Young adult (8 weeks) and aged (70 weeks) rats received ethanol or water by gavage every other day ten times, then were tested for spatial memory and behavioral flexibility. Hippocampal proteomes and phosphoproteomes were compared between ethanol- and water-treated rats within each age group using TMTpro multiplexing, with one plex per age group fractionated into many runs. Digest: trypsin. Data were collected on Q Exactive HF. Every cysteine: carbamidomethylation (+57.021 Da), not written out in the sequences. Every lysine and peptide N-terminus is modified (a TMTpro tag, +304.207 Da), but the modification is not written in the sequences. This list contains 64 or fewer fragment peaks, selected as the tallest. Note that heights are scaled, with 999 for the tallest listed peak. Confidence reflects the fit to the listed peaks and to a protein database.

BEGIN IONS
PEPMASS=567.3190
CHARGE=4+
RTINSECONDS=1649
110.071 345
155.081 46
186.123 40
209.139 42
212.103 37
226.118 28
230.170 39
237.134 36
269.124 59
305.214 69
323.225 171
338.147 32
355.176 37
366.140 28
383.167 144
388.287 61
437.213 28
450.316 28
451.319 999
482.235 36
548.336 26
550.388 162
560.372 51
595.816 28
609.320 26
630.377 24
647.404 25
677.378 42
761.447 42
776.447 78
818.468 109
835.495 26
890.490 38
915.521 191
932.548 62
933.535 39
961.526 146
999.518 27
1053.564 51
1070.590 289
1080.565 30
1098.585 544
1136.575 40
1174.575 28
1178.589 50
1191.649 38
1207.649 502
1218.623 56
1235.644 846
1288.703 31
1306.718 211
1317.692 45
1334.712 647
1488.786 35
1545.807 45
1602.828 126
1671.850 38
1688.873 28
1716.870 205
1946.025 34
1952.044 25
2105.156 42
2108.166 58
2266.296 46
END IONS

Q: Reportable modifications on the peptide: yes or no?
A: No, none to report.

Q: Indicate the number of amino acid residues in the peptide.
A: Residue count: 17.

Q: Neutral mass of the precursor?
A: 2265.247 Da, calculated as (m/z − 1.00728) × 4.

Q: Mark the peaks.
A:
y1 +K: 451.319
y2 +V: 550.388
y6: 835.495
y7 +P: 932.548
b3 +VGS: 548.336
b5 +LD: 776.447
b6 +N: 890.490
b7 +A: 961.526
b8 +H: 1098.585
b9 +H: 1235.644
b10 +V: 1334.712
b12 +PG: 1488.786
b13 +G: 1545.807
b14 +G: 1602.828
b15 +N: 1716.870
y3-NH3: 647.404
y5-NH3: 761.447
y6-NH3: 818.468
y7-NH3: 915.521
y10-NH3: 1288.703
b8-H2O: 1080.565
b9-NH3: 1218.623
b9-H2O++: 609.320
b10-NH3: 1317.692
a7: 933.535
a8: 1070.590
a9: 1207.649
a10: 1306.718
a15: 1688.873
internal-PG: 155.081
internal-HV-CO: 209.139
internal-PGG: 212.103
internal-HV: 237.134
internal-PGGG: 269.124
internal-PGGGN: 383.167
internal-PGGGNV: 482.235
imm H: 110.071
cleaved tag: 305.214

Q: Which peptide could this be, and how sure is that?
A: VGSLDNAHHVPGGGNVK
Probability correct: 99%

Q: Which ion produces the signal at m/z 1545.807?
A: m/z 1545.807: b13, the first 13 residues (VGSLDNAHHVPGG), charge 1+.

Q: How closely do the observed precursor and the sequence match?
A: Computed m/z 567.3192, giving -0.3 ppm error.

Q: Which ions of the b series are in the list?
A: b3, b5, b6, b7, b8, b9, b10, b12, b13, b14 and b15.

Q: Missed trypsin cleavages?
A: None present.